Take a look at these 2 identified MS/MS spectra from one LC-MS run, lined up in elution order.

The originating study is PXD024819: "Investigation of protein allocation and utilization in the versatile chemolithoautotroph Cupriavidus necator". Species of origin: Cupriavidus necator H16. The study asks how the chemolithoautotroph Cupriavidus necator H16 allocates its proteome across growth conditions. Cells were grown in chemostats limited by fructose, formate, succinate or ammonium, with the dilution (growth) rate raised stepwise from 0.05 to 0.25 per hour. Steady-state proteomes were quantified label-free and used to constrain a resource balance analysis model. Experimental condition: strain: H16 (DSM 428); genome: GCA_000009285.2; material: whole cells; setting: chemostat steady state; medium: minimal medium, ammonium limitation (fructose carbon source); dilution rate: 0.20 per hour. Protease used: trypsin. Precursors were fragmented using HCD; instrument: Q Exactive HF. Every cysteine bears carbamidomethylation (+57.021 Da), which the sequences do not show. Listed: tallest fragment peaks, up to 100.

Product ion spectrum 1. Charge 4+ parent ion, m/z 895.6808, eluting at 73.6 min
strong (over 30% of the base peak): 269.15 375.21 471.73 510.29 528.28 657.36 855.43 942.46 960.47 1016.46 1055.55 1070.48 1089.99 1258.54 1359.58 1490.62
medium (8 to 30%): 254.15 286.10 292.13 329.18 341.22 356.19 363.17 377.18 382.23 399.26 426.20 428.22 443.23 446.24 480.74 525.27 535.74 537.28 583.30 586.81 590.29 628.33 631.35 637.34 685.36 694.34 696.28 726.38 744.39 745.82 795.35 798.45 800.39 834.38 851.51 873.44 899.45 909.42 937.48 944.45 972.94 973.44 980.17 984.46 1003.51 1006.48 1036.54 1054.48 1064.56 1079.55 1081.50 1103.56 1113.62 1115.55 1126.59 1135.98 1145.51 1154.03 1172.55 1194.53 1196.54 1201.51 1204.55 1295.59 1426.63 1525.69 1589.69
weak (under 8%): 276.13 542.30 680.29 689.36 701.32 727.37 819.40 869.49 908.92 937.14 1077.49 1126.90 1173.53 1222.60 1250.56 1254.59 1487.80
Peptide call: [+26.0157]-IELQFSESLVTQFSGANLVMTGMPGM[+15.9949]ADHAPMK (strong, 85%)
Monoisotopic mass: 3578.6918 Da; Mass error: +0.6 ppm; Organism: Cupriavidus necator
What each peak is: 1070.48 -> y10, 942.46 -> b8-H2O, 657.36 -> b5, 510.29 -> b4, 1490.62 -> y14, 269.15 -> b2, 1016.46 -> y20 2+, 1258.54 -> y12, 960.47 -> b8, 1359.58 -> y13, 375.21 -> y3, 1089.99 -> y21 2+, 855.43 -> b7-H2O, 973.44 -> y19 2+ isotope, 382.23 -> b3, 1006.48 -> y10-CH4SO, 1589.69 -> y15, 1204.55 -> y23 2+, 744.39 -> b6, 972.94 -> y19 2+, 873.44 -> b7, 726.38 -> b6-H2O, 1426.63 -> y14-CH4SO, 583.30 -> y5, 1145.51 -> y22-NH3 2+, 535.74 -> y10 2+, 745.82 -> y14 2+, 1201.51 -> y11, 795.35 -> y15 2+, 446.24 -> y4, 909.42 -> y9-CH4SO, 984.46 -> y20-CH4SO 2+, 1154.03 -> y22 2+, 1295.59 -> y13-CH4SO, 356.19 -> int. GANL, 363.17 -> int. QFS, 292.13 -> int. FSG, 377.18 -> int. TQF, 329.18 -> int. VTQ, 1525.69 -> y15-CH4SO, 1172.55 -> y23-CH4SO 2+, 680.29 -> y13 2+, 908.92 -> y17 2+, 276.13 -> int. QF

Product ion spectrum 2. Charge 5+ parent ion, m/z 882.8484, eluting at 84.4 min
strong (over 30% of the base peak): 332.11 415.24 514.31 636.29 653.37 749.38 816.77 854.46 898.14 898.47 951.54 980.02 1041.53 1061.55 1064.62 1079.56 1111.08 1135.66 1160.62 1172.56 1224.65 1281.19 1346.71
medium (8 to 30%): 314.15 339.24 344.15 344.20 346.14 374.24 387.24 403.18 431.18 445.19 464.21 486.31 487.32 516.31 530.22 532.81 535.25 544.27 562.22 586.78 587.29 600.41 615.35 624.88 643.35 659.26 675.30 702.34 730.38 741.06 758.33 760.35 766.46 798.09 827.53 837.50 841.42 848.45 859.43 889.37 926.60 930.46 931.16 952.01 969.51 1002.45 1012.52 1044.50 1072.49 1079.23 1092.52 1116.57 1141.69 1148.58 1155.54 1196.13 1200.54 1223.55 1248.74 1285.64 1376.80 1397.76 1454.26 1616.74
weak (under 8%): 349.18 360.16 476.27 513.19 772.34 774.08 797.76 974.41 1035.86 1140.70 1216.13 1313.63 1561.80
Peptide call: AVLMVESEANQLSEDVMLGAVVYGHEQMQIAINAIHELVR at M+3 (very strong, 99%)
Monoisotopic mass: 4406.2073 Da; Organism: Cupriavidus necator
What each peak is: 1224.65 -> y22 2+, 898.47 -> y24 3+ isotope, 951.54 -> y8, 816.77 -> y22 3+, 1111.08 -> y19 2+, 1061.55 -> y18 2+, 1041.53 -> y28 3+, 415.24 -> b4, 1172.56 -> b11, 1135.66 -> y10, 1281.19 -> y23 2+, 1160.62 -> y20 2+, 854.46 -> y23 3+, 980.02 -> y17 2+, 898.14 -> y24 3+, 514.31 -> b5, 332.11 -> int. SED, 1064.62 -> y9, 653.37 -> y5, 1079.56 -> y29 3+ isotope, 1346.71 -> y24 2+, 643.35 -> b6, 766.46 -> y6, 930.46 -> b9, 1196.13 -> y21 2+, 969.51 -> y26 3+, 431.18 -> int. SEDV, 1012.52 -> y27 3+, 837.50 -> y7, 516.31 -> y4, 1285.64 -> b12, 859.43 -> b8, 931.16 -> y25 3+, 1248.74 -> y11, 1079.23 -> y29 3+, 1044.50 -> b10, 344.20 -> int. VLM, 445.19 -> int. VESE, 798.09 -> y21 3+ isotope, 1155.54 -> b11-NH3, 344.15 -> int. EDV, 387.24 -> a4, 532.81 -> y9 2+, 741.06 -> y19 3+, 841.42 -> b8-H2O, 730.38 -> b7, 486.31 -> a5, 1376.80 -> y12, 624.88 -> y11 2+, 314.15 -> int. ANQ, 346.14 -> int. DVM, 615.35 -> a6, 1616.74 -> b15, 360.16 -> int. MVE, 1313.63 -> b25-NH3 2+, 476.27 -> y8 2+, 1216.13 -> y22-NH3 2+, 1561.80 -> y28 2+, 774.08 -> y20 3+, 797.76 -> y21 3+